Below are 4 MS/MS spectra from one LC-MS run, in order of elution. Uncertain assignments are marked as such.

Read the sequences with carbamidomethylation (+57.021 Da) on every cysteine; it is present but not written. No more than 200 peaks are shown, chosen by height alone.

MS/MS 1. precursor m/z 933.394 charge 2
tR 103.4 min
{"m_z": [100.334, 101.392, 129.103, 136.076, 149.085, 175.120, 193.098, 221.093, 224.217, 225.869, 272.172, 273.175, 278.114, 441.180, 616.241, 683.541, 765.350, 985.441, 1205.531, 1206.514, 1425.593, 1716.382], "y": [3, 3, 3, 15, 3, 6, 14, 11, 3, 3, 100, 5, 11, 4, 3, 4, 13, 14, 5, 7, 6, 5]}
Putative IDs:
- GYGYGYGYGYGGYTDPR (confidence 0.99)
Elemental formula: C87H108N20O27 | Calculated monoisotopic mass: 1864.7693 Da | Bonds covered: 8 of 16 | Source protein: Occludin (OCLN, Q16625) | Residues: 119-135
Peaks accounted for: y2 272.17; Imm-Y 136.08; a2 193.10; y9 985.44; y7 765.35; b3 278.11; b2 221.09; y1 175.12; y13 1425.59; y11 1205.53; y2 M+1 273.18; b4 441.18

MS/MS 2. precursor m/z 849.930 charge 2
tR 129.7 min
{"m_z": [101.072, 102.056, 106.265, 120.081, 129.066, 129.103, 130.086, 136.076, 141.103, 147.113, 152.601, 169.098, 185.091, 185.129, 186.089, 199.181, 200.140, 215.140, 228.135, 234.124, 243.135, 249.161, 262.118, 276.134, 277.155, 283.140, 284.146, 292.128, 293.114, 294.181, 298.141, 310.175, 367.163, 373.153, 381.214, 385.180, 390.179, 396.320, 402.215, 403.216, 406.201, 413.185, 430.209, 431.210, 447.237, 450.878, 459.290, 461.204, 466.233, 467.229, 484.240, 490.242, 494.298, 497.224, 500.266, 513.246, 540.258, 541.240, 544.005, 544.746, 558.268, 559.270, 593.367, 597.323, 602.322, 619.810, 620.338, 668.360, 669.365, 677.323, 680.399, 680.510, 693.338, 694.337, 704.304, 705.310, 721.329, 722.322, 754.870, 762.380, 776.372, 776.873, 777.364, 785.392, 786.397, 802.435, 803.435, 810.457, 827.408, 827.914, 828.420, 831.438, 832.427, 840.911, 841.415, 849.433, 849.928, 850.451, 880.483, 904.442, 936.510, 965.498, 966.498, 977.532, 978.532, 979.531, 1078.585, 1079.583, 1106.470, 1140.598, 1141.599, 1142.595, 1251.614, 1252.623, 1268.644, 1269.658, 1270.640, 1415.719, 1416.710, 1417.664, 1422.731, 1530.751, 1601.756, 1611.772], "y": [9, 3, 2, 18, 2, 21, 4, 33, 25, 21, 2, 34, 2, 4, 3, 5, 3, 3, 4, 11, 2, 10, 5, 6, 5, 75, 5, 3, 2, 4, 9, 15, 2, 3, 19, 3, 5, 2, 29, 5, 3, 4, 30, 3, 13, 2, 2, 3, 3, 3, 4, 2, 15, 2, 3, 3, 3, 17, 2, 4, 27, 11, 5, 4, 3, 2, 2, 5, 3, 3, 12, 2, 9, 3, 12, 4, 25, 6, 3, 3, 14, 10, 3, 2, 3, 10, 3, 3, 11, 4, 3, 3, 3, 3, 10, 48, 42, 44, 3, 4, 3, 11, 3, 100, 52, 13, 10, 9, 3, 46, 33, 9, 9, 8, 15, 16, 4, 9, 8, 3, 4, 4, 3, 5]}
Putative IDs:
- PANFQYPAESVLAYK with an M+1 precursor (confidence 0.90)
Elemental formula: C80H116N18O23 | Calculated monoisotopic mass: 1696.8461 Da | Bonds covered: 12 of 14 | Source protein: NAD(P)H dehydrogenase [quinone] 1 (NQO1, P15559) | Residues: 63-77
Peaks accounted for: y9 977.53; b3 283.14; y9 M+1 978.53; precursor²⁺ 849.43; y10 1140.60; precursor²⁺ M+1 849.93; b2 169.10; y10 M+1 1141.60; Imm-Y 136.08; b4 430.21; a4 402.22; b5 558.27; b6 721.33; a2 141.10; y1-H2O 129.10; y1 147.11; y3 381.21; Imm-F 120.08; b5-NH3 541.24; y11 M+1 1269.66; y2 310.18; y11 1268.64; y4 494.30; y9 M+2 979.53; y6 680.40; b6-NH3 704.30; b5 M+1 559.27; int. NF-CO 234.12; precursor-NH3²⁺ M+1 841.42; Imm-Q 101.07; a6 693.34; y10 M+2 1142.60; int. PAE 298.14; y12 1415.72; y12 M+1 1416.71; int. FQ 276.13; a4 M+1 403.22; int. NF 262.12; y5 593.37; int. NFQ 390.18; b3 M+1 284.15; int. PAESV 484.24; b6-NH3 M+1 705.31; b4-NH3 413.19; y1-NH3 130.09; int. LA 185.13; int. PAESVL 597.32; b4 M+1 431.21; b5-H2O 540.26; precursor-NH3²⁺ 840.91; a6 M+1 694.34; y8 880.48; int. QY 292.13; int. YPAE 461.20; Imm-E 102.06; int. AN 186.09

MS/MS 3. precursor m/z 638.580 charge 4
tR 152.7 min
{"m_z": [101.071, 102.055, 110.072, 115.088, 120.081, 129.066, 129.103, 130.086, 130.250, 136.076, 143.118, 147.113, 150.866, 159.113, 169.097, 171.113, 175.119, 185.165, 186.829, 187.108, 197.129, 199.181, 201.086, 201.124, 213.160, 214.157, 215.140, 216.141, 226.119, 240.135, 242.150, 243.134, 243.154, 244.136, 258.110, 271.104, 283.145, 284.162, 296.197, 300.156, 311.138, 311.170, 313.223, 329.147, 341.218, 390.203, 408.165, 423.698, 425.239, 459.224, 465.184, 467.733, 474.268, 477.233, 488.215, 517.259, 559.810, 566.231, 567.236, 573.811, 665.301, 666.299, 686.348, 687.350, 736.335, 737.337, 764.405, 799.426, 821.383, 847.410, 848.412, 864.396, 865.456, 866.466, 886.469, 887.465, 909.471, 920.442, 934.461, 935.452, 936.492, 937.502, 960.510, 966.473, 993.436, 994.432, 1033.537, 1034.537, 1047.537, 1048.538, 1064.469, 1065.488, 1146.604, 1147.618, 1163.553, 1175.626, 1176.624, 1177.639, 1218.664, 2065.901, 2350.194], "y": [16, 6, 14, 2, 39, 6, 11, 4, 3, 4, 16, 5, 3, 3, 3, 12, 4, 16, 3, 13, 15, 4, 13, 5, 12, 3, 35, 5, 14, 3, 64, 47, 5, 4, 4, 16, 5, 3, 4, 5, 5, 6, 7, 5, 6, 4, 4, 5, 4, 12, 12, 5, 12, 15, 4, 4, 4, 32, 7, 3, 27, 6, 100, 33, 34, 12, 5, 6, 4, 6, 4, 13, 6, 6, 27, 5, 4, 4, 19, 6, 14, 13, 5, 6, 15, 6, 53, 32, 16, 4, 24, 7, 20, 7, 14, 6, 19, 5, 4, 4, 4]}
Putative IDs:
- AGLVSPELHEQLLVAEQAVTGHHD with an M+1 precursor (confidence 0.90)
Elemental formula: C111H176N32O37 | Calculated monoisotopic mass: 2549.2874 Da | Bonds covered: 14 of 23 | Source protein: Epiplakin (EPPK1, P58107) | Residues: 345-368
Peaks accounted for: y13-H2O²⁺ 686.35; b3 242.15; b10 1033.54; int. EL 243.13; int. EL-CO 215.14; y7 736.34; b10 M+1 1034.54; y5 566.23; y6 665.30; b9-H2O 886.47; y10 1064.47; int. LV-CO 185.17; y2 271.10; int. GL-CO 143.12; a2 101.07; y9 993.44; Imm-H 110.07; y11 1163.55; y8 864.40; int. AE 201.09; int. VS 187.11; int. GL 171.11; int. LV 213.16; y7 M+1 737.34; y4 465.18; a4 313.22; y5 M+1 567.24; b2 129.07; Imm-E 102.06; y6 M+1 666.30; y9 M+1 994.43; b4 341.22; b9-H2O M+1 887.47; int. VT 201.12; int. AEQ 329.15; int. EL-CO M+1 216.14; y8-H2O²⁺ 423.70; int. AEQ-H2O 311.14; int. VAE 300.16; b3 M+1 243.15; y9-H2O²⁺ 488.22; int. EL M+1 244.14; int. EQ 258.11; y3 408.17; int. VSP 284.16; int. VS-CO 159.11; int. VS-H2O 169.10; a3 214.16

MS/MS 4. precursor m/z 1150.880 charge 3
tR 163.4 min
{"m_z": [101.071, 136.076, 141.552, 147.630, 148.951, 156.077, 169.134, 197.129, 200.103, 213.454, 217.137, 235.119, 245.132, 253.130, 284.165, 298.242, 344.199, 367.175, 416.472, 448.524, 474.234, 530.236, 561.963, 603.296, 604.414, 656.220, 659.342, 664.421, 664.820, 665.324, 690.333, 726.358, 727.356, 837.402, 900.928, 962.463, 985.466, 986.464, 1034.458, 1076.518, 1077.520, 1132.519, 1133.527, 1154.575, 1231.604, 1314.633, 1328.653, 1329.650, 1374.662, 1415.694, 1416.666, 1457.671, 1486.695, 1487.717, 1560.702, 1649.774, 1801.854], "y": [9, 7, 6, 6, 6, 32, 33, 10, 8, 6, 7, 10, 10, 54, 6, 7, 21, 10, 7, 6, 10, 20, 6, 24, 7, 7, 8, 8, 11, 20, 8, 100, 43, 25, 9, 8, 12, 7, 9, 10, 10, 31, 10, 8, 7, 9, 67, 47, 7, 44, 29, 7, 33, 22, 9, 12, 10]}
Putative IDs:
- LMDSSIYSHPIQ(deam)TQAQYASPVFMQPVYNPH (confidence 0.35)
- LMDSSIYSHPIQTQ(deam)AQYASPVFMQPVYNPH (confidence 0.25)
- LMDSSIYSHPIQTQAQYASPVFMQPVYNPH with an M+1 precursor (confidence 0.25)
- LMDSSIYSHPIQTQAQ(deam)YASPVFMQPVYNPH (confidence 0.15)
Source protein: La-related protein 4 (LARP4, Q71RC2) | Residues: 285-314
Peaks accounted for for the leading candidate: y6 726.36; y11 1328.65; y2 253.13; y11 M+1 1329.65; y12 1415.69; y6 M+1 727.36; int. PV-CO 169.13; y13 1486.70; y1 156.08; y9 1132.52; b15²⁺ 837.40; int. PVFMQ 603.30; int. PVF 344.20; y4 530.24; y14 1649.77; y8 985.47; y11²⁺ 664.82; int. PV 197.13; b16 1801.85; y3 367.18; b2 245.13; y2-H2O 235.12; int. PVYN 474.23; y9 M+1 1133.53; Imm-Q 101.07; b9 1034.46; int. QA 200.10; a2 217.14; y10 1231.60; Imm-Y 136.08; b13-NH3 1457.67; y8 M+1 986.46

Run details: The biological material was derived from Homo sapiens. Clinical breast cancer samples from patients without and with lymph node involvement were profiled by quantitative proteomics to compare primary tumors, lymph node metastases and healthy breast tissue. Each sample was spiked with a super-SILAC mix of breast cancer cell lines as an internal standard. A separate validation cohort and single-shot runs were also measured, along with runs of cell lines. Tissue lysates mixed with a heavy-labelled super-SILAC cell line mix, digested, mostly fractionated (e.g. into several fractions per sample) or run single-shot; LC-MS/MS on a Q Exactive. Recorded for this sample: strain: MCF7; material: cell line. Fragmented by HCD.